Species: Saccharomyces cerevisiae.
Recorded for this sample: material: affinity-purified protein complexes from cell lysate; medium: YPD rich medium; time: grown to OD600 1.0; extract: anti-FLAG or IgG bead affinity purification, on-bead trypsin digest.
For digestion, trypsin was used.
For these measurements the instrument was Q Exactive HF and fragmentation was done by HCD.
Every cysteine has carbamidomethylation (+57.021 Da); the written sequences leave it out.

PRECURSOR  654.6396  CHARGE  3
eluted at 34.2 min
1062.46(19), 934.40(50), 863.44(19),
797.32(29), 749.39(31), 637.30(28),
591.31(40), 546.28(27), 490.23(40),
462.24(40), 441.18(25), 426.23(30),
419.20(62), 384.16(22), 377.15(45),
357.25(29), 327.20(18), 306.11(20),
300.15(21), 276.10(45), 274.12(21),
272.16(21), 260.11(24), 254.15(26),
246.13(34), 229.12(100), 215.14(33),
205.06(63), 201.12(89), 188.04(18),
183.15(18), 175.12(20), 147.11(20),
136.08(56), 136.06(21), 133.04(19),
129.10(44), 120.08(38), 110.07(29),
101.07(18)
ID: VEVCLADLQGSEDHSFR (fairly confident, 90%)
Elemental formula: C82H128N24O30S
Error: +1.1 ppm
Explained intensity: 32%
Bond coverage: 5 of 16
Specificity: one end was not made by the enzyme
Order not fixed by the main ion series: V1-E2, V3-L8, G10-D13, H14-F16
Assigned peaks:
m/z 229.12: b2
m/z 201.12: a2
m/z 934.40: y8
m/z 120.08: imm F
m/z 110.07: imm H
m/z 546.28: y4
m/z 300.15: LAD internal
m/z 175.12: y1
m/z 1062.46: y9
m/z 133.04: imm C(cam)
m/z 101.07: imm Q